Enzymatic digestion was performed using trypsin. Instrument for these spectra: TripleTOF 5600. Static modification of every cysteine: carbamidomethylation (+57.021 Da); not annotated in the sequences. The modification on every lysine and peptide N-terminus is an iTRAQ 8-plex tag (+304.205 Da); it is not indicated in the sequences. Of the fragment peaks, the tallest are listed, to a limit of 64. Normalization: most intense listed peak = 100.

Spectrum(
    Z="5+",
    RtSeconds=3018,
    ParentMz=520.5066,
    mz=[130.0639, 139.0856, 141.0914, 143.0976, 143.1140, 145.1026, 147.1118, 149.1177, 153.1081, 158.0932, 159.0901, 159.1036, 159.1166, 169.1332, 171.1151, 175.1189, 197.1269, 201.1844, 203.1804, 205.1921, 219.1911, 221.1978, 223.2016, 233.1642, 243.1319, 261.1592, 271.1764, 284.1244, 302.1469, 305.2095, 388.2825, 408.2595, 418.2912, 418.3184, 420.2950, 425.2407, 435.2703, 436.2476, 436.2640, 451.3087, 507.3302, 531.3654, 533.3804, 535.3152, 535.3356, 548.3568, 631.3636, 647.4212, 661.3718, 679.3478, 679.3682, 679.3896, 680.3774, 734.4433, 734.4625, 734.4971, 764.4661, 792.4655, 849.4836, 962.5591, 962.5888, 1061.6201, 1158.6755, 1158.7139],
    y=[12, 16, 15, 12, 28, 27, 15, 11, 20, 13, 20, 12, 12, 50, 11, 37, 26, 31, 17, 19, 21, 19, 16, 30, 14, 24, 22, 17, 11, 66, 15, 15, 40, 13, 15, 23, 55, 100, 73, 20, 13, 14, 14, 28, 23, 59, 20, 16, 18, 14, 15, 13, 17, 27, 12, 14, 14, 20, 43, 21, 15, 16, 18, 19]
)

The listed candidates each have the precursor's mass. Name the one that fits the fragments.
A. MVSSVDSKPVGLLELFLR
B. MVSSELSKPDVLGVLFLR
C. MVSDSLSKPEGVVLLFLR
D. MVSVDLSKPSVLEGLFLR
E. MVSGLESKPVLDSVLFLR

E, namely MVSGLESKPVLDSVLFLR.

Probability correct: 99%
Identified fragments:
158.0932	y(1)-NH3
175.1189	y(1)
271.1764	y(2)-NH3
305.2095	cleaved tag
408.2595	a(1)
425.2407	y(7)++
435.2703	y(3)
436.2476	b(1)
507.3302	a(2)
535.3152	b(2)
548.3568	y(4)
647.4212	y(5)
661.3718	b(4)-H2O
679.3682	b(4)
734.4625	y(6)
792.4655	b(5)
849.4836	y(7)
962.5591	y(8)
1061.6201	y(9)
1158.6755	y(10)